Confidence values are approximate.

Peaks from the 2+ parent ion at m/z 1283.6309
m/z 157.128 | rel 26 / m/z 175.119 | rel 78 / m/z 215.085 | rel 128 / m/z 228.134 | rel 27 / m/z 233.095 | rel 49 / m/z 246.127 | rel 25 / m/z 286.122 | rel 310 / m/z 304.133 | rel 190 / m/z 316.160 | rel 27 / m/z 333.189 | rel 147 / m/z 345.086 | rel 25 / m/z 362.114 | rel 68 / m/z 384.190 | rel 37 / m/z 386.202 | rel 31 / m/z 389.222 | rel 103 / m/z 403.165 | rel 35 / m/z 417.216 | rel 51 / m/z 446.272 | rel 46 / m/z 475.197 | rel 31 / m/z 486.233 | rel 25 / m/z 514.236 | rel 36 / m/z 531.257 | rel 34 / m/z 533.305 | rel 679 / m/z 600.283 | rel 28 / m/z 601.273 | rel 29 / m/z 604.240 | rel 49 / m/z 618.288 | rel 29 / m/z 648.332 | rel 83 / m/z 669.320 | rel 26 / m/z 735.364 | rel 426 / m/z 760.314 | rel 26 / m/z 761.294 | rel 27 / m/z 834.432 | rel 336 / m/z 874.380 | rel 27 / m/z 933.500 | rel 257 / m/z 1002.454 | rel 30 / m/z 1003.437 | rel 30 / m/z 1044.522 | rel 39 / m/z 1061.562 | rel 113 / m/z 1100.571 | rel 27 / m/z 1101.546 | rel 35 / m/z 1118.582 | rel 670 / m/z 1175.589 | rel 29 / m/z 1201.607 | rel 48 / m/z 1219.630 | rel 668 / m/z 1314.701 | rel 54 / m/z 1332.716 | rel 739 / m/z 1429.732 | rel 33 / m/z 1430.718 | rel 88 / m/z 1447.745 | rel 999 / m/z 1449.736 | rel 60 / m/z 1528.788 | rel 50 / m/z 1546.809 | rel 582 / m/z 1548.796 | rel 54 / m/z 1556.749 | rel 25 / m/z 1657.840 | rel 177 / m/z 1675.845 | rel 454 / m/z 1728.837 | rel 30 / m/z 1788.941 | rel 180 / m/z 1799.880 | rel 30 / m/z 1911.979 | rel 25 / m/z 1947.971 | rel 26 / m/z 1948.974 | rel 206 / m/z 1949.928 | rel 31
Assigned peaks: y1+ 175.119 | b2-H2O+ 215.085 | internal IN 228.134 | b2+ 233.095 | b3-H2O+ 286.122 | b3+ 304.133 | y3-NH3+ 316.160 | y3+ 333.189 | internal NSC[Carbamidomethyl] 362.114 | internal AINS 386.202 | a4+ 389.222 | internal C[Carbamidomethyl]IE 403.165 | b4+ 417.216 | y4+ 446.272 | internal INSC[Carbamidomethyl] 475.197 | b5-NH3+ 514.236 | b5+ 531.257 | y5+ 533.305 | b6-H2O+ 600.283 | b6+ 618.288 | y6+ 648.332 | y7+ 735.364 | b7-H2O+ 760.314 | b7-NH3+ 761.294 | y8+ 834.432 | b8-NH3+ 874.380 | y9+ 933.500 | y10+ 1061.562 | y11-H2O+ 1100.571 | y11-NH3+ 1101.546 | y11+ 1118.582 | y12+ 1219.630 | y13-H2O+ 1314.701 | y13+ 1332.716 | y14-H2O+ 1429.732 | y14-NH3+ 1430.718 | y14+ 1447.745 | y15-H2O+ 1528.788 | y15+ 1546.809 | y16-H2O+ 1657.840 | y16+ 1675.845 | y17+ 1788.941 | y18+ 1948.974
Peptide: MTAINSC[Carbamidomethyl]IEVDLTGQVVSDSIGTR
Certainty: 99%
Other possibilities: none close
Formula: C105H180N30O40S2 | Monoisotopic mass: 2565.2415 Da | Precursor error: +2.3 ppm | Bonds covered: 21 of 23 | Neutral mass: 2565.247 Da | Order taken from the database: M1-T2, G22-T23

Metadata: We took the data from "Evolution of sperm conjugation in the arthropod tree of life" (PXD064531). Experimental condition: organism: Cuerna striata; material: spermatostyles (pooled from several males); extract: SDS-PAGE gel slice, in-gel tryptic digest; fraction: gel slice 2. Protein digestion was performed with trypsin. Data acquired on Orbitrap Fusion Lumos.